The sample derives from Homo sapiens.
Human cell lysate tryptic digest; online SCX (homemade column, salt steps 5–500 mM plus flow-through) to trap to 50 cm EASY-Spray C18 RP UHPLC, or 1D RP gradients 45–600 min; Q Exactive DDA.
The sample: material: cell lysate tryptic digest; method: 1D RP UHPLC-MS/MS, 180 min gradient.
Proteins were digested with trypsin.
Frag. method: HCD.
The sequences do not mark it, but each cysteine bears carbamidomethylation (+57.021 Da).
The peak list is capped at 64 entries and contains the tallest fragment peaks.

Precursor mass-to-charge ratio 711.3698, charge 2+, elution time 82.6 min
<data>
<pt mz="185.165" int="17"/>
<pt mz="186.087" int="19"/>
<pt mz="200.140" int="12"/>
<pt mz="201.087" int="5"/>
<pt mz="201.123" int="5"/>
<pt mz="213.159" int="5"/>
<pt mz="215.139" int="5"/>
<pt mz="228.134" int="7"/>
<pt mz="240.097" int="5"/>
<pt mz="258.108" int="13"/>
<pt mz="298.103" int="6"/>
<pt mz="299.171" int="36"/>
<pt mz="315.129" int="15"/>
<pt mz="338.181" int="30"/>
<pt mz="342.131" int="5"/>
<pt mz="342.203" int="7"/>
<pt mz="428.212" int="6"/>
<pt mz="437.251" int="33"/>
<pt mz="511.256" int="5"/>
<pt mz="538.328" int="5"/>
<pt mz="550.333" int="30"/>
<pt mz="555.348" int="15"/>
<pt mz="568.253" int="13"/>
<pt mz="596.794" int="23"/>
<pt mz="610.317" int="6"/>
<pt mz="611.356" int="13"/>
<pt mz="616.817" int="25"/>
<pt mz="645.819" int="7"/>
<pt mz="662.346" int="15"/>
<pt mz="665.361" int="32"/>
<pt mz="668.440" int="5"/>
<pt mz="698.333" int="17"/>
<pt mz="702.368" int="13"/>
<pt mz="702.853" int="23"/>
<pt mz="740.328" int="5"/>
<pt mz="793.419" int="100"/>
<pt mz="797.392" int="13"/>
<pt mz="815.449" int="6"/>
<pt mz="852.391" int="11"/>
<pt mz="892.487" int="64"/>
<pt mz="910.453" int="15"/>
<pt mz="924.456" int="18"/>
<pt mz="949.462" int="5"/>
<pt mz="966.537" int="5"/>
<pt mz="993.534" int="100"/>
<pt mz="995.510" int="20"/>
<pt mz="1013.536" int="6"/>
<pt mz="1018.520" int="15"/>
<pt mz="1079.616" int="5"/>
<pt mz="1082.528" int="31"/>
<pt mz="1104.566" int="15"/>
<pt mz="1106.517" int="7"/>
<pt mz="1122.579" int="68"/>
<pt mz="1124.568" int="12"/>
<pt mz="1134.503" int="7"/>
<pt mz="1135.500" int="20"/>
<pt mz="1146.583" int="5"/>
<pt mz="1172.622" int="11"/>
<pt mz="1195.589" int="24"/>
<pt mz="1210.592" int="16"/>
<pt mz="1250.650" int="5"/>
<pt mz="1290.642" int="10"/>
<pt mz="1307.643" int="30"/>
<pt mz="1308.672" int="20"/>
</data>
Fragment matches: 338.181 y2, 437.251 y3, 550.333 y4, 665.361 y5, 793.419 y6, 892.487 y7, 993.534 y8, 1122.579 y9, 299.171 b3, 428.212 b4, 1104.566 y9-H2O, 616.817 y10-H2O++, 1290.642 y11-NH3, 645.819 y11-NH3++, 610.317 b6-H2O, 185.165 internal IV-CO, 186.087 internal GQ, 200.140 internal VQ-CO, 201.123 internal TV, 213.159 internal IV, 228.134 internal VQ, 240.097 internal QE-H2O, 258.108 internal QE, 315.129 internal GQE
Interpretation: IGQETVQDIVYR with an M+1 precursor (confidence 0.90)
Modifications: none
Formula: C62H101N17O21
Bond coverage: 8 of 11
Protein match: Mediator of RNA polymerase II transcription subunit 30 (MED30, Q96HR3)
Protein positions: 36-47
Residues the ladder does not order: I1-Q3, Y11-R12